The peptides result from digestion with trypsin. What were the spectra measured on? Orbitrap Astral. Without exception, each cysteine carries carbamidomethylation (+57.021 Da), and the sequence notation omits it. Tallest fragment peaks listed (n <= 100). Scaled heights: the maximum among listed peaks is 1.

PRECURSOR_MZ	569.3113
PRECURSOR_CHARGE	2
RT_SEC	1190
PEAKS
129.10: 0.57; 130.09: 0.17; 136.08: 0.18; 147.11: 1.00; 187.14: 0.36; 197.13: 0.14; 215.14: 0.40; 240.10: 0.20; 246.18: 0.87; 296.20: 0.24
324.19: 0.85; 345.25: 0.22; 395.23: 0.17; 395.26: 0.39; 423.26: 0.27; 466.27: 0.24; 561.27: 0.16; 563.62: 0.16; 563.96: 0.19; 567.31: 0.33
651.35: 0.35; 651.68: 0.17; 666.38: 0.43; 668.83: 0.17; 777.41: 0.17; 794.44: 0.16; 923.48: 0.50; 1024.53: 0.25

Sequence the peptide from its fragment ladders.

With a charge of 2+, the precursor at m/z 569.3113 amounts to 1136.608 Da as a neutral molecule.

Series: y; read from: C-terminus; start: water plus a proton (19.018):
y1 147.11: +128.09 = K
y3 395.23: +248.12 = possibly F + T
y4 466.27: +71.04 = A
y5 567.31: +101.04 = T
y6 666.38: +99.07 = V
y7 794.44: +128.06 = Q
y8 923.48: +129.04 = E
y9 1024.53: +101.05 = T
From: last y ion; to: whole peptide (MH+); difference: 113.09 = L/I

So far the sequence reads LTEQVTA(248.12 Da)K, with masses in place of the unread parts. Any L could be I.

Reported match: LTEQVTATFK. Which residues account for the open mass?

248.12: TF, 248.116 by calculation
Total: 1136.608 Da calculated, 1136.608 Da from the precursor.

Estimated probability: 0.99
Labelled peaks: 147.11: y(1), 395.23: y(3), 466.27: y(4), 567.31: y(5), 666.38: y(6), 794.44: y(7), 923.48: y(8), 1024.53: y(9), 215.14: b(2), 129.10: y(1)-H2O, 130.09: y(1)-NH3, 777.41: y(7)-NH3, 197.13: b(2)-H2O, 187.14: a(2)